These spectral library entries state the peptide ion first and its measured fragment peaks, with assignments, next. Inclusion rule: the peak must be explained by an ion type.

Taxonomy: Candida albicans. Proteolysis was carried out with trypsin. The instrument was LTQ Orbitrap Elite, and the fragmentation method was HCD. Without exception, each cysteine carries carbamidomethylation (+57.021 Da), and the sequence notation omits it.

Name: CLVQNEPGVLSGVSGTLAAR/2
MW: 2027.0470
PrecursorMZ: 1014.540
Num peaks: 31
101.072 4 immonium Q
133.044 6 a1
175.120 13 y1
226.084 5 int. NE-H2O
228.136 8 int. VQ
243.110 10 int. QN
244.094 4 int. NE
246.129 36 a2
246.157 5 y2
274.124 45 b2
317.194 6 y3
345.196 5 a3
354.144 5 int. QNE-H2O
372.153 12 int. QNE
373.193 25 b3
471.224 7 int. VQNE
501.257 6 b4
588.349 5 y6
598.270 5 b5-NH3
642.871 6 y14(2+)
675.384 11 y7
727.306 8 b6-NH3
744.338 11 b6
831.471 12 y9
918.504 23 y10
1031.593 25 y11
1187.681 6 y13
1284.737 100 y14
1413.785 11 y15
1527.818 15 y16
1655.893 8 y17
Reliability: confident, 99%